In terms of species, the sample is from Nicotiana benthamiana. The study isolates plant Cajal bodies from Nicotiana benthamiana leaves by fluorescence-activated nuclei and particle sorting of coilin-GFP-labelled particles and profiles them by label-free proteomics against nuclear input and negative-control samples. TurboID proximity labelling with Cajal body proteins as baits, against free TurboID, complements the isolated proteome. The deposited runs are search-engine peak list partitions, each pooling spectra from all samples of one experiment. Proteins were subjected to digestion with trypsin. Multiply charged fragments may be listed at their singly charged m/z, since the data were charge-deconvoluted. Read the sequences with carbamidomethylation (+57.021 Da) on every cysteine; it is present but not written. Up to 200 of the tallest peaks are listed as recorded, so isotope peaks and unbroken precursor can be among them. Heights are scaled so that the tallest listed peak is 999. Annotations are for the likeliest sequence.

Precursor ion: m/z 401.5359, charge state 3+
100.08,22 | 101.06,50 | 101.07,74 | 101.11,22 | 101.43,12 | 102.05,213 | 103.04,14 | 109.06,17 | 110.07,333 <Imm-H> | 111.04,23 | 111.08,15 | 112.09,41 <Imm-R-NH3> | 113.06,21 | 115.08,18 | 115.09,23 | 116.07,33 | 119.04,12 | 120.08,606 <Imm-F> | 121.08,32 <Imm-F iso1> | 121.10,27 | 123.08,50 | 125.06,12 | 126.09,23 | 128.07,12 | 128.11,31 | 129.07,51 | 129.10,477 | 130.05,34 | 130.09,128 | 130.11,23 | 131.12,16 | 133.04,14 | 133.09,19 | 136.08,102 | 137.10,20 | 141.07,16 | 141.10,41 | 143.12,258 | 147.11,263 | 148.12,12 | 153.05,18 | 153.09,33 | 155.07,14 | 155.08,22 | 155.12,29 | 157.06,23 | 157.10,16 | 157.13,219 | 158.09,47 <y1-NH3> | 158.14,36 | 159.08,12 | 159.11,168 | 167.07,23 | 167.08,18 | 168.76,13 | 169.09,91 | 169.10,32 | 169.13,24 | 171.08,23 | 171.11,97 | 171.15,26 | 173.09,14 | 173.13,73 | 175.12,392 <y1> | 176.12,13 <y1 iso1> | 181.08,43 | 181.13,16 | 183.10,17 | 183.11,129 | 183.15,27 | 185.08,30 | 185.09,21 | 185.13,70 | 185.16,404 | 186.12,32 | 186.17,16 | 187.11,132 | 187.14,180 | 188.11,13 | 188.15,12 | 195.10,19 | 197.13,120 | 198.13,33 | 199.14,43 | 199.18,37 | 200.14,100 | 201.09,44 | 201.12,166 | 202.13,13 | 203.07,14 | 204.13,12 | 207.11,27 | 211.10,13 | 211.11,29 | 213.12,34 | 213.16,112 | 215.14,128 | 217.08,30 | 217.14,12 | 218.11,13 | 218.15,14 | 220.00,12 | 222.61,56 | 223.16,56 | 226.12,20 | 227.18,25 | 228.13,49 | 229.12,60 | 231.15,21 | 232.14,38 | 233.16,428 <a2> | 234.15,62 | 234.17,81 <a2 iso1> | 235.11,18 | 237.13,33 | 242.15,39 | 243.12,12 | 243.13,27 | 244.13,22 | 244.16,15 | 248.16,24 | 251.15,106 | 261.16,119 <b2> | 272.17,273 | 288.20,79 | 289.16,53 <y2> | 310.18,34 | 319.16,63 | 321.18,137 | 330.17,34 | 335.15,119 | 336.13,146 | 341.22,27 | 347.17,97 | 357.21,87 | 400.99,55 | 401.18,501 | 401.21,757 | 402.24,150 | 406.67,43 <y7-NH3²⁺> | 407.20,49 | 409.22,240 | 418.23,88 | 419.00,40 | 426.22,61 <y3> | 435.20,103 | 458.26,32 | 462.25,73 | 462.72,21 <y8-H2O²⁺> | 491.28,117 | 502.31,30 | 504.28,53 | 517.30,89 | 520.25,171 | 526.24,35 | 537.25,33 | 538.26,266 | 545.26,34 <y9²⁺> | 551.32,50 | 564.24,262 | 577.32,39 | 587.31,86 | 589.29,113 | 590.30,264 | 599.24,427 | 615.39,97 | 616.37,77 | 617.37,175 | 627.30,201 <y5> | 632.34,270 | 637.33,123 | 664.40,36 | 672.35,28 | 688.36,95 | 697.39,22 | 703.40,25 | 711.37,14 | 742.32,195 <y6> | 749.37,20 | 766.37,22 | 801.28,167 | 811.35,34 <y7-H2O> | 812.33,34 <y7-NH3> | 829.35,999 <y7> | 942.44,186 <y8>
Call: LFISDSNHNR, probability 0.99
PTMs: none
Monoisotopic mass: 1201.5840 Da
Share of listed intensity explained: 24%
Bond coverage: 8 of 9